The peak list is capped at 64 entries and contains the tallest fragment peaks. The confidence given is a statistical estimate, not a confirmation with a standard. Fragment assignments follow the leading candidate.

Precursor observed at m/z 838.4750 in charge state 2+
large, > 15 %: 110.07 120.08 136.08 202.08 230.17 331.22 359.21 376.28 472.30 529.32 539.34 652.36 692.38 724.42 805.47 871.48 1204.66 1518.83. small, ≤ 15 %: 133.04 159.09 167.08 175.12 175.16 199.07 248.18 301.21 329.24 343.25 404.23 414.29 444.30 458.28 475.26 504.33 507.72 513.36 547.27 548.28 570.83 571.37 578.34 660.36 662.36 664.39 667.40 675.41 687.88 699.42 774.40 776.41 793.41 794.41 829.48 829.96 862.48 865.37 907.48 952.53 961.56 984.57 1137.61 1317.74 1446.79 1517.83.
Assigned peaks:
376.28  y1 +K[+229.1629]
539.34  y2 +Y
667.40  y3 +Q
724.42  y4 +G
871.48  y5 +F
984.57  y6 +L
1204.66  y8 +GY
1317.74  y9 +I
359.21  b1 +[+229.1629]-E
472.30  b2 +I
529.32  b3 +G
692.38  b4 +Y
805.47  b5 +L
952.53  b6 +F
1137.61  b8 +GQ
331.22  a1
444.30  a2
664.39  a4
829.48  p-18(2+)
829.96  p-17(2+)
120.08  Imm-F
136.08  Imm-Y
230.17  cleaved tag
Proposed peptide: [+229.1629]-EIGYLFGQYK[+229.1629] - very strong
Modified residues: a TMT 6/10/11-plex tag on the N-terminus and a TMT 6/10/11-plex tag on K10
Formula: C75[13C]8H124N14[15N]2O20
Theoretical neutral mass: 1674.9387 Da
Precursor error: -1.9 ppm
Cleavages seen: 9 of 9
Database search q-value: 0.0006
Measured neutral mass: 1674.935 Da

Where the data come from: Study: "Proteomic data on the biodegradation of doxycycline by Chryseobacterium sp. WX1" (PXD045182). The sample comes from Chryseobacterium sp. P567. Recorded for this sample: strain: WX1; material: cells; time: 24 h; medium: doxycycline degradation medium. The digesting enzyme was trypsin. Recorded with HCD fragmentation (instrument: Orbitrap Exploris 480).